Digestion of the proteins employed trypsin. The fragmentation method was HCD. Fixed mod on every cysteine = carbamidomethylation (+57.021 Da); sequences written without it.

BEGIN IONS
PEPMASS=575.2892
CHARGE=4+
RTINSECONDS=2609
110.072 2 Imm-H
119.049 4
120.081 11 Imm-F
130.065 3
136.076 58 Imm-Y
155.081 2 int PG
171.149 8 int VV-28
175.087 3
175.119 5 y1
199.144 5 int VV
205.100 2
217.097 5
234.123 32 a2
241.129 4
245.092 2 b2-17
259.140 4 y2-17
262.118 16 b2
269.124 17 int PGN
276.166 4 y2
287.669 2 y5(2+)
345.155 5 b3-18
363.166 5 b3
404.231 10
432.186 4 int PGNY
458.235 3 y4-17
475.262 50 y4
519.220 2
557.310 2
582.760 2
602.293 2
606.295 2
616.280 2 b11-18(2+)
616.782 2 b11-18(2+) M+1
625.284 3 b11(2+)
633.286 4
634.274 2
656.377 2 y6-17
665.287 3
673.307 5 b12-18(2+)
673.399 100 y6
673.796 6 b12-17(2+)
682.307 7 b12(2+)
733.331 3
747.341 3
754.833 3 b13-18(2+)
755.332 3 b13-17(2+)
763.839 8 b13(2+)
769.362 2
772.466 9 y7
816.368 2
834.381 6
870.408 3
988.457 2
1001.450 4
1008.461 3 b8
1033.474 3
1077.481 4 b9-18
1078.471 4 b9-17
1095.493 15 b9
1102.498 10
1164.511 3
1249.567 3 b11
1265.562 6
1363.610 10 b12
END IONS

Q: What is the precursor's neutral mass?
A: From (m/z − 1.00728) × 4 we get 2297.128 Da.

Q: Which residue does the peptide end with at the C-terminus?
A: R, arginine.

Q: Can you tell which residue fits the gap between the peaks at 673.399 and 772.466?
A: The interval measures 99.067 and matches valine (V), residue mass 99.068.

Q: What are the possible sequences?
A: NFTMTYHLSPGNYVVVAQTR, probability 99%

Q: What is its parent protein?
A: Calpain-13 (CAPN13, Q6MZZ7), residues 444 to 463.

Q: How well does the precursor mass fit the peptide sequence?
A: The error is +0.6 ppm, given a calculated m/z of 575.2888.